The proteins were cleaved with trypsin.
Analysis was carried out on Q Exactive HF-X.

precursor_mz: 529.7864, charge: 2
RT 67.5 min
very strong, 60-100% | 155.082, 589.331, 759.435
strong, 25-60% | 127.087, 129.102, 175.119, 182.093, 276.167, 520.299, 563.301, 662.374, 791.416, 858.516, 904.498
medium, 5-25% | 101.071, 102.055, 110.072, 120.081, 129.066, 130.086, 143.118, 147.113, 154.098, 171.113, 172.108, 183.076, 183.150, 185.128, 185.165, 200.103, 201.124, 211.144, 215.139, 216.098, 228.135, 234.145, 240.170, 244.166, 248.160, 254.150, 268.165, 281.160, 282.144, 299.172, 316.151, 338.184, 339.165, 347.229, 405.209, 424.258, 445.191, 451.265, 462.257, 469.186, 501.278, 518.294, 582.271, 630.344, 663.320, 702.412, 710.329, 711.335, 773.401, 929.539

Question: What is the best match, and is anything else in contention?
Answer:
- GPLEVTDVTK | 90%

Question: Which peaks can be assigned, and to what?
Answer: y1 = 147.11, y2 = 248.16, y3 = 347.23, y4 = 462.26, y5 = 563.30, y6 = 662.37, y7 = 791.42, y8 = 904.50, y9^2+ = 501.28, b2 = 155.08, b3 = 268.17, y1-18 = 129.10, y1-17 = 130.09, y7-18 = 773.40, a2 = 127.09, a3 = 240.17, int(VTD) = 316.15, int(EVTD) = 445.19, imm E = 102.06

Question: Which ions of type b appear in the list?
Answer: b2 and b3.

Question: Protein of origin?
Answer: non-specific serine/threonine protein kinase (DPMN_000993, A0A9D4MKL8, Dreissena polymorpha), residues 1111 to 1120.